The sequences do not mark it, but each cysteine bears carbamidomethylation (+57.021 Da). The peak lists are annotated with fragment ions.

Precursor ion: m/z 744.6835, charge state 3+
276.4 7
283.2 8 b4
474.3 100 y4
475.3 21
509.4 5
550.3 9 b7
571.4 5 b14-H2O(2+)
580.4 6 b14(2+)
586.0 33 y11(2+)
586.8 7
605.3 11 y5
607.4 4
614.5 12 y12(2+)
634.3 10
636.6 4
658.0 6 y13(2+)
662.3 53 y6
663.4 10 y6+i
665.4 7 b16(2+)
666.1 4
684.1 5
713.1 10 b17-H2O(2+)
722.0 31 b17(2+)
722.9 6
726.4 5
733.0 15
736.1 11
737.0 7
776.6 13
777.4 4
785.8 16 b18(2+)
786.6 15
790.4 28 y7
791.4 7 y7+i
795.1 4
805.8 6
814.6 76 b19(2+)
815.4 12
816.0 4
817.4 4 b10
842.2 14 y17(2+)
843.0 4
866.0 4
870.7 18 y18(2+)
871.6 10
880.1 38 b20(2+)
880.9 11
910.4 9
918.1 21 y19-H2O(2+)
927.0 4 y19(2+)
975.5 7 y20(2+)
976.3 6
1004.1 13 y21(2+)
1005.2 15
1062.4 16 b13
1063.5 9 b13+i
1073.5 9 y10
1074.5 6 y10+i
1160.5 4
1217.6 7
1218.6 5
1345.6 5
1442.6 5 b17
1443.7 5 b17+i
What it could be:
* GPAGPP(+15.99)GPP(+15.99)GTSGPP(+15.99)GLQGMP(+15.99)GER, probability 0.65
Neutral mass: 2231.029 Da

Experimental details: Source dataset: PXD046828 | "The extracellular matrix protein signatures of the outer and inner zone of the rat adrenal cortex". Sample source (organism): Rattus norvegicus. Experimental condition: strain: Sprague-Dawley; extract: decellularized extracellular matrix; sex: female. Peptides were generated by digestion with trypsin. The measurements used LTQ Orbitrap Velos as the mass spectrometer and CID for fragmentation. Low-resolution MS/MS; allow 0.5 m/z on fragment masses.